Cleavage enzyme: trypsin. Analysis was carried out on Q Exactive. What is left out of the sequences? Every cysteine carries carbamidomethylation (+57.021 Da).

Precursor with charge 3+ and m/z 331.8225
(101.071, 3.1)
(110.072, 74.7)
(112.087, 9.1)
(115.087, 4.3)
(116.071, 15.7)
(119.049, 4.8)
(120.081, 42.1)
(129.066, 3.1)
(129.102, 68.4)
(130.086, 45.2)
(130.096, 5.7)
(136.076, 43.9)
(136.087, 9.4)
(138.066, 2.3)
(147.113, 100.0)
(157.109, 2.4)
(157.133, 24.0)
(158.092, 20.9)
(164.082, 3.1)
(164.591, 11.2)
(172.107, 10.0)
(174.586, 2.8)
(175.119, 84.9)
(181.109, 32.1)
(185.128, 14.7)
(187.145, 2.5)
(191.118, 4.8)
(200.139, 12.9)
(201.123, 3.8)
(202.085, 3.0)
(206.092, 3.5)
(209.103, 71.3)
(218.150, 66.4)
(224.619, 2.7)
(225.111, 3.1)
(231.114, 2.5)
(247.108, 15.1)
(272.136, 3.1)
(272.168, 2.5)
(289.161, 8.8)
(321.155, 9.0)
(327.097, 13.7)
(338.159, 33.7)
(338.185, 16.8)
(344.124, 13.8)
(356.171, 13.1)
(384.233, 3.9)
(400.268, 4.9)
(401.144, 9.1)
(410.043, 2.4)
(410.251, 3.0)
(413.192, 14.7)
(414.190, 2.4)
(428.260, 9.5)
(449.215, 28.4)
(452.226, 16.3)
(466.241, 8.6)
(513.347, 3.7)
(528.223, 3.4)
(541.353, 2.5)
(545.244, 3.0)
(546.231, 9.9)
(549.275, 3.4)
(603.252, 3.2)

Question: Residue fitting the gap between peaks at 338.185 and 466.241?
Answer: The match is glutamine (Q): gap 128.056, residue mass 128.059.

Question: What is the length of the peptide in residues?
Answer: Number of residues: 8.

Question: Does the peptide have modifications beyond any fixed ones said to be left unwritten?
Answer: No modification to report.

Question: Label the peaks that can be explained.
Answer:
y1 +R 175.119
y2 +Y 338.185
y3 +Q 466.241
b2 +HA 209.103
b3 +F 356.171
b4 +G 413.192
b5 +D 528.223
y1-H2O 157.109
y1-NH3 158.092
y2-NH3 321.155
y3-NH3 449.215
y3-NH3^2 225.111
b3-H2O 338.159
a2 181.109
Imm-Q 101.071
Imm-H 110.072
Imm-R-NH3 112.087
Imm-F 120.081
Imm-Y 136.076

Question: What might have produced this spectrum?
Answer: HAFGDQYR
Confidence: 0.99

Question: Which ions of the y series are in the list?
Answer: y1, y2 and y3.

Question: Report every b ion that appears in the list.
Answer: b2, b3, b4 and b5.

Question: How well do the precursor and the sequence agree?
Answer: The theoretical value, m/z 331.8228, yields a relative error of -0.8 ppm.